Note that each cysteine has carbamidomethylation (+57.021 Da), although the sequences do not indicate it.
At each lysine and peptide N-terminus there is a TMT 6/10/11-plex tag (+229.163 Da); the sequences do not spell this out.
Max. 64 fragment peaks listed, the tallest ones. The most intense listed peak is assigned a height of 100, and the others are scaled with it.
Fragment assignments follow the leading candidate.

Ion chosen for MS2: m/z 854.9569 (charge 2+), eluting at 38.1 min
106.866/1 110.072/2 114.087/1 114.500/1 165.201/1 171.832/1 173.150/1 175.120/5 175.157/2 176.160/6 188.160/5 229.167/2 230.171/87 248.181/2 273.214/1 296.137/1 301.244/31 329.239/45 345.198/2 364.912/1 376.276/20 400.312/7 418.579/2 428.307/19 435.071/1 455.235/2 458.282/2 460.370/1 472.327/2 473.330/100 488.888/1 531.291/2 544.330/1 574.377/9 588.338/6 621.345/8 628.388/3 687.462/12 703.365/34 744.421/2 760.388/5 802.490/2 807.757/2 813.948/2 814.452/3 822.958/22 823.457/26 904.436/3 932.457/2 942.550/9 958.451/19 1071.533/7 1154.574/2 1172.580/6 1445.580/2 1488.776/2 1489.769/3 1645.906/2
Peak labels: y1 +K 376.276; y2 +P 473.330; y3 +T 574.377; y4 +L 687.462; y5 +D 802.490; b1 +V 329.239; b2 +V 428.307; b3 +C 588.338; b4 +D 703.365; b5 +G 760.388; y7-CH4SO 942.550; b7-CH4SO 958.451; b8-CH4SO 1071.533; b9-CH4SO 1172.580; a1 301.244; a2 400.312; parent-CH4SO 2+ 822.958; tag ion 230.171; parent-CH4SO 2+ 13C 823.457
ID: VVCDGM(+15.99)DLTPK
Probability correct: 0.99
Elemental formula: C67[13C]8H127N15[15N]2O23S2
Monoisotopic mass: 1707.8941 Da
Explained intensity: 84%
Bond coverage: 10 of 10
Protein match: Diacylglycerol kinase zeta (Dgkz, Q80UP3)
Residues: 507-517
Precursor neutral mass: 1707.899 Da
Order not shown by the fragments: none

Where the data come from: The biological source of the sample is Mus musculus. Sample conditions: strain: C57BL/6 background; material: tibialis anterior muscle; health: mixed: healthy and Duchenne muscular dystrophy models; time: 80 weeks of age; multiplexed genotypes: wild type, mdx, mdx52 (3 mice each); fraction: IEF fraction 27. Enzyme used for proteolysis: trypsin. Setup: Q Exactive, HCD.